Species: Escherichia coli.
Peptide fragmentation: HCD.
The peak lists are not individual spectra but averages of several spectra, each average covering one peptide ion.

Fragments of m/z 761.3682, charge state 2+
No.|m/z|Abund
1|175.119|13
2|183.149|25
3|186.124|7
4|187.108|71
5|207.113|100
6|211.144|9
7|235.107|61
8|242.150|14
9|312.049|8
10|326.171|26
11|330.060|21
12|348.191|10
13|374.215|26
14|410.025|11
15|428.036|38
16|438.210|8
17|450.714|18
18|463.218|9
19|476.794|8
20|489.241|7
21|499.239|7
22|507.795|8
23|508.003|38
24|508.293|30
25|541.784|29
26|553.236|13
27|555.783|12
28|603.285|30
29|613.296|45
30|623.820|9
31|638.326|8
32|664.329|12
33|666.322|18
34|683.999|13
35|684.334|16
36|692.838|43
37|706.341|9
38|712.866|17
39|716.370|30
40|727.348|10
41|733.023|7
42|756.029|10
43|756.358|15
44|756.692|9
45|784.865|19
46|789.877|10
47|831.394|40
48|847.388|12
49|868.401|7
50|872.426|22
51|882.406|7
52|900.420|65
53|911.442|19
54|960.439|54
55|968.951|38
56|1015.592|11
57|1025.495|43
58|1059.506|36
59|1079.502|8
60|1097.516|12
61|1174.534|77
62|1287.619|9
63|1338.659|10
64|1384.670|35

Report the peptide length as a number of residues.
It contains 13 residues.

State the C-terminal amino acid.
Arginine, written R.

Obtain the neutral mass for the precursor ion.
That works out to 1520.722 Da: (m/z − 1.00728) × 2.

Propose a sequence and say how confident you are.
HPIDVEDINDQAR
Match confidence: 99%

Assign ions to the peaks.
{"y(1)": 175.119, "y(3)": 374.215, "y(4)": 489.241, "y(5)": 603.285, "y(6)": 716.370, "y(7)": 831.394, "y(8)": 960.439, "y(9)": 1059.506, "y(10)": 1174.534, "y(11)": 1287.619, "y(12)": 1384.670, "y(12) 2+": 692.838, "int PID": 326.171}

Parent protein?
Uncharacterized protein YbjD (ybjD, P75828), residues 136 to 148.

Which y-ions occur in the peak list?
y1, y3, y4, y5, y6, y7, y8, y9, y10, y11 and y12.

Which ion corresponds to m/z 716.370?
Ion y(6) is the peak at m/z 716.370: the last 6 residues (INDQAR), charge 1+.